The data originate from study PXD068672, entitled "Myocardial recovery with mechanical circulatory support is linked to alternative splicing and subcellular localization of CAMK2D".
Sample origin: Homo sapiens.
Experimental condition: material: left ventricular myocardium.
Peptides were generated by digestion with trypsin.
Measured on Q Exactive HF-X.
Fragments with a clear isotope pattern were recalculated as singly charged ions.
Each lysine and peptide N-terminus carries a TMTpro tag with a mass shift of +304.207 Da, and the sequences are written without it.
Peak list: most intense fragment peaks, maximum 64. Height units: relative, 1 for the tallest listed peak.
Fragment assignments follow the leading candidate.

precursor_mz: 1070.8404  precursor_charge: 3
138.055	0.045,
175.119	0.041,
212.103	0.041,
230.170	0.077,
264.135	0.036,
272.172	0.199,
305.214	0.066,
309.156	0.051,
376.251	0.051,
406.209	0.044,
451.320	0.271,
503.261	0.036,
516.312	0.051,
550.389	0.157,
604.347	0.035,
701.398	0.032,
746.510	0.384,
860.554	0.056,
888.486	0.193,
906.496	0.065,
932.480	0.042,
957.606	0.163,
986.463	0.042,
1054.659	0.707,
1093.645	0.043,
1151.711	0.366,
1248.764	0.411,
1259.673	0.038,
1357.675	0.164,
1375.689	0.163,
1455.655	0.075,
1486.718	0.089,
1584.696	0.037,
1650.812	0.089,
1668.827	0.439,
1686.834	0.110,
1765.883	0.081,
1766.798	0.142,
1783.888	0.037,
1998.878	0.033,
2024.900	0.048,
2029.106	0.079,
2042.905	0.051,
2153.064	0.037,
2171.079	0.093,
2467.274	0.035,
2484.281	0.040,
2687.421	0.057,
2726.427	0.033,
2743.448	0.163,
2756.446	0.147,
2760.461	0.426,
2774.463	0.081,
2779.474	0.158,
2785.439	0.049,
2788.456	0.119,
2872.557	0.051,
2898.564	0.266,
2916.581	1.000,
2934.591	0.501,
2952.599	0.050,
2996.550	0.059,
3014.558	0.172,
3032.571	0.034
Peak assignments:
m/z 305.214: whole tag
m/z 309.156: int(PPN)
m/z 376.251: b1+
m/z 406.209: int(PPPN)
m/z 451.320: y1+
m/z 503.261: int(PPPPN)
m/z 516.312: b3-H3PO4+
m/z 550.389: y2+
m/z 604.347: int(PPNPVV)
m/z 746.510: y4+
m/z 860.554: y5+
m/z 888.486: b6-H3PO4+
m/z 957.606: y6+
m/z 986.463: b6+
m/z 1054.659: y7+
m/z 1151.711: y8+
m/z 1248.764: y9+
m/z 1455.655: b10-H3PO4+
m/z 1584.696: b11-H3PO4+
Likeliest peptide: AGT[Phospho]RTDS[Phospho]REDEIS[Phospho]PPPPNPVVK
Chance of being right: 85%
Also possible: AGTRT[Phospho]DS[Phospho]REDEIS[Phospho]PPPPNPVVK 10%
Molecular formula: C116[13C]14H217N32[15N]4O51P3; Calculated monoisotopic mass: 3209.5057 Da; Backbone bonds with an ion: 10 of 21; Organism: Homo sapiens; Observed mass: 3209.499 Da